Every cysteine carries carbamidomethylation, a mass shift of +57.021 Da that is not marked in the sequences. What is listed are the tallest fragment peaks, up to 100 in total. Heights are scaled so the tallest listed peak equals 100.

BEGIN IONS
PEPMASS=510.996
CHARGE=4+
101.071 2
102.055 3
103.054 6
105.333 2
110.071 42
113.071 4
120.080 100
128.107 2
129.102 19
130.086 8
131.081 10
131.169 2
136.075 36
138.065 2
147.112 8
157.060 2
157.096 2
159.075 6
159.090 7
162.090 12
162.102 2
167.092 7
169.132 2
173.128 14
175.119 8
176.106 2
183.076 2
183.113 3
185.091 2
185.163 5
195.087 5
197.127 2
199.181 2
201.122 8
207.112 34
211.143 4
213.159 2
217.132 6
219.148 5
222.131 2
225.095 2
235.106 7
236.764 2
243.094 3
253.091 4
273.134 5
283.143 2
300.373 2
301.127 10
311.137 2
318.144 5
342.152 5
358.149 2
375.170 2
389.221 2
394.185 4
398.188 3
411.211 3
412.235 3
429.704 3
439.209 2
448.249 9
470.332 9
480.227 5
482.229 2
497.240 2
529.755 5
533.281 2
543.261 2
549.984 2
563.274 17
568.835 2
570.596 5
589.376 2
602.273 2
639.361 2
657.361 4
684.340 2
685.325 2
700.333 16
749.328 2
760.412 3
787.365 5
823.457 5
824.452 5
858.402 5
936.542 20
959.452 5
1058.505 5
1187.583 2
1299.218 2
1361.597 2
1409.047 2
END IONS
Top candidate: FSPFGHYFVTASHDTTAR
Estimated confidence: high, 99%
Mods: none
Matched intensity: 64%
Bond coverage: 9 of 17
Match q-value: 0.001
Neutral mass: 2039.955 Da
Order not shown by the fragments: F1-S2, F4-V9, T15-A17
Matched peaks: 175.119 y1; 448.249 y4; 563.274 y5; 700.333 y6; 787.365 y7; 394.185 y7²⁺; 858.402 y8; 429.704 y8²⁺; 959.452 y9; 480.227 y9²⁺; 570.596 y15³⁺; 235.106 b2; 273.134 y5-H2O²⁺; 1187.583 y11-H2O; 207.112 a2; 131.081 internal AS-CO; 157.096 internal SP-CO; 159.075 internal AS; 167.092 internal GH-CO; 173.128 internal VT-CO; 183.113 internal VT-H2O; 185.091 internal SP; 195.087 internal GH; 201.122 internal VT; 225.095 internal SH; 253.091 internal HD; 283.143 internal YF-CO; 301.127 internal HY; 311.137 internal YF; 342.152 internal FGH; 358.149 internal GHY; 439.209 internal PFGH; 110.071 imm. H; 120.080 imm. F; 136.075 imm. Y

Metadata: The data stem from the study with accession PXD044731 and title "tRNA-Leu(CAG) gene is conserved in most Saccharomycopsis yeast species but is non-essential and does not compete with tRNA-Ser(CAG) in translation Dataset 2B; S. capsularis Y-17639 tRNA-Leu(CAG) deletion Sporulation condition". Organism: Saccharomycopsis capsularis. Recorded for this sample: strain: NRRL Y-17639; genotype: tRNA-Leu(CAG) deletion; material: cells; treatment: sporulation condition; medium: YM agar; time: 24 days at 25 °C. Proteins were cut into peptides with trypsin. Recorded on Q Exactive. Multiply charged fragments may be listed at their singly charged m/z, since the data were charge-deconvoluted.